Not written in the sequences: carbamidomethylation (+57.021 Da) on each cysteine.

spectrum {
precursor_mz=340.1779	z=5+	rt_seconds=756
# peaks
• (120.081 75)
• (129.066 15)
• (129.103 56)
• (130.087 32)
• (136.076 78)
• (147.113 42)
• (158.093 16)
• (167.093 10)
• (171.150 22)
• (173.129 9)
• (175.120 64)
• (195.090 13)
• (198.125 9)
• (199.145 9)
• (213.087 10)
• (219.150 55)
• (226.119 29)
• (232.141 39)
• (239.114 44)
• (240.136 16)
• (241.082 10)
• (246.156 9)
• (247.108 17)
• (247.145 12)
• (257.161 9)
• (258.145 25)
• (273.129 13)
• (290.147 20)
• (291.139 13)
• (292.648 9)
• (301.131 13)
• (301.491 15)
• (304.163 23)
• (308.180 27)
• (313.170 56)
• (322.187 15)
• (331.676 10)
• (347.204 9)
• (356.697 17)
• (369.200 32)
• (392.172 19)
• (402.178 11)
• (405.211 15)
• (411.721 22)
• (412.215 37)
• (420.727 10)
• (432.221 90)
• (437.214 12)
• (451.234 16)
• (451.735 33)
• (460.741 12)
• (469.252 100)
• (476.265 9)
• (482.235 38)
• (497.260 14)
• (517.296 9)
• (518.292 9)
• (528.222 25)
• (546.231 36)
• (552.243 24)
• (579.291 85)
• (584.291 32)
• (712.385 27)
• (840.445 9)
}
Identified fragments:
- 175.120: y1 +R
- 232.141: y2 +G
- 369.200: y3 +H
- 497.260: y4 +Q
- 584.291: y5 +S
- 292.648: y5 2+
- 712.385: y6 +K
- 356.697: y6 2+
- 840.445: y7 +Q
- 420.727: y7 2+
- 469.252: y8 2+ +P
- 313.170: y8 3+
- 158.093: y1-NH3
- 411.721: y7-H2O 2+
- 412.215: y7-NH3 2+
- 460.741: y8-NH3 2+
- 240.136: int. GSL-H2O
- 258.145: int. GSL
- 402.178: int. THY
- 136.076: immonium Y
Best match: TTHYGSLPQKSQHGR (prob. 0.99)
Monoisotopic mass: 1695.8441 Da
Mass error: +5.3 ppm
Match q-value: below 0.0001
Protein match: Myelin basic protein (Mbp, P04370)
Protein positions: 196-210

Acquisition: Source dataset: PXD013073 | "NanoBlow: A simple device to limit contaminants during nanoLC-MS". Source species: Mus musculus. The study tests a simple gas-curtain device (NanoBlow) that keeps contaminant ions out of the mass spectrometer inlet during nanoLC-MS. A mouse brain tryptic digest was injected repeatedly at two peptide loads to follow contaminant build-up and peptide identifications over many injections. Proteins were digested with trypsin. Measured on Q Exactive (HCD).